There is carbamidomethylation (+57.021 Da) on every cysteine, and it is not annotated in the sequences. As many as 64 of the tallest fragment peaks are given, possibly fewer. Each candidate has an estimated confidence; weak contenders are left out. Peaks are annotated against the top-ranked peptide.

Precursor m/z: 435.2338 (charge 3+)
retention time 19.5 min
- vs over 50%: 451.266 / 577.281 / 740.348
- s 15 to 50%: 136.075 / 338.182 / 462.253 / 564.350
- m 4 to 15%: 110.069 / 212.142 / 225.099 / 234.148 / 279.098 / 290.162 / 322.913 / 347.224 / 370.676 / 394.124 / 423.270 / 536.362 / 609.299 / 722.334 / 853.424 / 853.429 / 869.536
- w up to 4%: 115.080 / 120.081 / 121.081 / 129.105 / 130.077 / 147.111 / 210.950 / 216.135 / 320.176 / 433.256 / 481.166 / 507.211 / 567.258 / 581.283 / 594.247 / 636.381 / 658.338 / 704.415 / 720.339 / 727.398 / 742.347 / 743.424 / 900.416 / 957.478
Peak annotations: b4 (451.27) | y6 (740.35) | y5 (577.28) | b5 (564.35) | imm. Y (136.08) | b3 (338.18) | y4 (462.25) | y7 (853.43) | y6++ (370.68) | a4 (423.27) | b2 (225.10) | y3 (347.22) | int YD (279.10) | imm. H (110.07) | y6-H2O (722.33) | int YDD (394.12) | y2 (234.15) | b4-H2O (433.26) | y1 (147.11) | b3-H2O (320.18) | int IYDD (507.21) | y2-H2O (216.14) | b8 (957.48)
Matches:
1. HSLIIYDDLSK [firm]
Mods: none; Elemental formula: C59H94N14O19; Calculated mass: 1302.6820 Da; Intensity explained: 87%; Backbone bonds with an ion: 9 of 10; Precursor neutral mass: 1302.680 Da; Residues whose order the peaks leave open: H1-S2

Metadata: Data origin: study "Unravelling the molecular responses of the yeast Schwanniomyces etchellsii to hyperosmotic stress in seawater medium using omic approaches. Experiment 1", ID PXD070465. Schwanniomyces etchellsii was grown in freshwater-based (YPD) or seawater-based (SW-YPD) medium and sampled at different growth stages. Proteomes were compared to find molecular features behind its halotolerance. The enzyme used for digestion was trypsin. For these measurements the instrument was TripleTOF 6600+.